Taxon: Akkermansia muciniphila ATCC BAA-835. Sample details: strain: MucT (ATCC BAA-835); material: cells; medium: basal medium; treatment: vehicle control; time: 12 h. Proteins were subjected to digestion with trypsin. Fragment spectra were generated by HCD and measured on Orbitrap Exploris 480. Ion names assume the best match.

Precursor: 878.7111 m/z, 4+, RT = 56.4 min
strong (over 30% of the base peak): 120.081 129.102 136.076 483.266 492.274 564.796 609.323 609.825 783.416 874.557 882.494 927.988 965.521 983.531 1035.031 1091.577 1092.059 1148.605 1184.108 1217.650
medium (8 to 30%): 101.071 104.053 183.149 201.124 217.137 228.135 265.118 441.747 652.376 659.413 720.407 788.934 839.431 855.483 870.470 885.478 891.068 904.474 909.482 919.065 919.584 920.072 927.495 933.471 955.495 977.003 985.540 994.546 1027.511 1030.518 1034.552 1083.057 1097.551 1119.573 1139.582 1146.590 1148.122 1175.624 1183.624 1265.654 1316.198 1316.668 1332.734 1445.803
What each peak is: 659.413 = y6+, 1332.734 = y12+, 1445.803 = y13+, 788.934 = y14++, 870.470 = y15++, 927.495 = y16++, 977.003 = y17++, 1034.552 = y18++, 1183.624 = y21++, 652.376 = b6+, 783.416 = b7+, 882.494 = b8+, 441.747 = b8++, 983.531 = b9+, 492.274 = b9++, 1146.590 = b10+, 1217.650 = b11+, 609.323 = b11++, 129.102 = y1-H2O+, 1083.057 = y19-NH3++, 1139.582 = y20-NH3++, 965.521 = b9-H2O+, 483.266 = b9-H2O++, 564.796 = b10-H2O++, 201.124 = int(LS), 228.135 = int(LN), 265.118 = int(TY), 104.053 = imm. M, 136.076 = imm. Y, 609.825 = b11++ isotope, 927.988 = y16++ isotope
Possible identities:
- RPLSPTMVTYALNDVNYMLDMADKLTAALRK	good
Monoisotopic mass: 3510.8037 Da
Error: +3.3 ppm
Share of listed intensity explained: 53%
Protein match: 3'-5' exonuclease (Amuc_0573, B2UPD3)
Organism: Akkermansia muciniphila
Measured neutral mass: 3510.815 Da
Order taken from the database: R1-T6, L12-N13, D20-L25, T26-K31